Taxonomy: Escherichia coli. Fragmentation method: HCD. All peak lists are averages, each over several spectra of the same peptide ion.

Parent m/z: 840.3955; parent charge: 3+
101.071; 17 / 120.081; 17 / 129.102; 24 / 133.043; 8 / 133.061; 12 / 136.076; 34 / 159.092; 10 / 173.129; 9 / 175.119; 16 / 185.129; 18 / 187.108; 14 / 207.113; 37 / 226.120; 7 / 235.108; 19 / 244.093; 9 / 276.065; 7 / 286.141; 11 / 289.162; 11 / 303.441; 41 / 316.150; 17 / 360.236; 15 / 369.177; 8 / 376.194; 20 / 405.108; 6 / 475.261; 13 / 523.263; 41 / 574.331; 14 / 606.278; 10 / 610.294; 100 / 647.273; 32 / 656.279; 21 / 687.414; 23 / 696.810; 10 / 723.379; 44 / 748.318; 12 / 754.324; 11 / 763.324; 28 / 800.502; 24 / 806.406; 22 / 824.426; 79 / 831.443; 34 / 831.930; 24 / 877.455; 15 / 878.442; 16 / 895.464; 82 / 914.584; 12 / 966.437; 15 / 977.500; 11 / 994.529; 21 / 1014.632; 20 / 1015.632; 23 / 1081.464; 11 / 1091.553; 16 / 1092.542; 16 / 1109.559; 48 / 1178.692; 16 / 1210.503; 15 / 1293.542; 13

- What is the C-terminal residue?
  N, asparagine.

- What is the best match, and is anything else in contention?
  * SFQDKSLC[+57.0215]DETVDVATLSFSRN: 99%

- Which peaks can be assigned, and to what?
  * 101.071 = immonium Q
* 120.081 = immonium F
* 133.043 = immonium C(cam)
* 133.061 = y1
* 207.113 = a2
* 235.108 = b2
* 244.093 = int QD
* 276.065 = int C[+57.0215]D
* 286.141 = int DVA
* 289.162 = y2
* 316.150 = int TVD
* 376.194 = y3
* 405.108 = int C[+57.0215]DE
* 523.263 = y4
* 610.294 = y5
* 647.273 = b11-H2O++
* 656.279 = b11++
* 696.810 = b12-H2O++
* 723.379 = y6
* 754.324 = b13-H2O++
* 763.324 = b13++
* 806.406 = b7
* 824.426 = y7
* 877.455 = y8-H2O
* 878.442 = y8-NH3
* 895.464 = y8
* 966.437 = b8
* 977.500 = y9-NH3
* 994.529 = y9
* 1081.464 = b9
* 1091.553 = y10-H2O
* 1092.542 = y10-NH3
* 1109.559 = y10
* 1210.503 = b10
* 1293.542 = b11-H2O

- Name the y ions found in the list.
  y1, y2, y3, y4, y5, y6, y7, y8, y9 and y10.